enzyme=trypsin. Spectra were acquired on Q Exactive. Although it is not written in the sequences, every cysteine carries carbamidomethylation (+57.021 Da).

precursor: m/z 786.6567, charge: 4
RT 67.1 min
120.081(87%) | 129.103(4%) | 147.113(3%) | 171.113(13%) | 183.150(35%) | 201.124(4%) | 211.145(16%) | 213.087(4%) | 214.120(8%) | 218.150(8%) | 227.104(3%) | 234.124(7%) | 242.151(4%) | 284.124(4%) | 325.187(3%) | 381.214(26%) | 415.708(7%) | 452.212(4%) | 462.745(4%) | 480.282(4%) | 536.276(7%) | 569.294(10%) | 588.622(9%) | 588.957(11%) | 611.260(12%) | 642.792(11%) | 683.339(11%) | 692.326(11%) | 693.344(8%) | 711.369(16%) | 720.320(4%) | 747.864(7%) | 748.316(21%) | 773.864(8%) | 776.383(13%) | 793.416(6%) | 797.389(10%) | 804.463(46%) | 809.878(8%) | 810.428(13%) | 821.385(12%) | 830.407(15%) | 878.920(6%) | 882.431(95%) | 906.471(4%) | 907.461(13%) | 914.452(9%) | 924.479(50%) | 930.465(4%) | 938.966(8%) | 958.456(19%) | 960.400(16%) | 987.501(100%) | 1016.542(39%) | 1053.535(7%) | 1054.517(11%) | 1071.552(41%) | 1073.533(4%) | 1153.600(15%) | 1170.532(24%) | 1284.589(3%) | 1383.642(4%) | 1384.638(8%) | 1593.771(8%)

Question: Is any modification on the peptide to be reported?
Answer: No modification to report.

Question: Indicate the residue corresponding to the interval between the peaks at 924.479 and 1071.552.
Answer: gap=147.073; residue=phenylalanine (F); residue mass=147.068

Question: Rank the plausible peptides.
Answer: LGAPEGSVVNFVPLPDFGGHHPDPNLVYAK (secure)

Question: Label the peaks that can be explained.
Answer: 147.113 y1, 218.150 y2, 381.214 y3, 480.282 y4, 804.463 y7, 1016.542 y9, 1153.600 y10, 776.383 y14^2, 882.431 y16^2, 588.622 y16^3, 938.966 y17^2, 987.501 y18^2, 171.113 b2, 242.151 b3, 711.369 b8, 924.479 b10, 1071.552 b11, 129.103 y1-18, 201.124 y2-17, 930.465 y17-17^2, 906.471 b10-18, 907.461 b10-17, 1053.535 b11-18, 1054.517 b11-17, 183.150 int PL-28, 211.145 int PL, 213.087 int PD, 214.120 int VN, 227.104 int PE, 284.124 int PEG, 325.187 int PNL, 569.294 int PEGSVV, 611.260 int PDFGGH, 120.081 imm. F, 588.957 y16^3 13C

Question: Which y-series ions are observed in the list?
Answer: y1, y2, y3, y4, y7, y9, y10, y14, y16, y17 and y18.

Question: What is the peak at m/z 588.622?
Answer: m/z 588.622 is due to y16^3, that is, the last 16 residues (PDFGGHHPDPNLVYAK), charge 3+.

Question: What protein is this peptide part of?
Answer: phosphoglucomutase (alpha-D-glucose-1,6-bisphosphate-dependent) (pgm, Q57FV8), residues 229 to 258.

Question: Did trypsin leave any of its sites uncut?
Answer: No missed sites.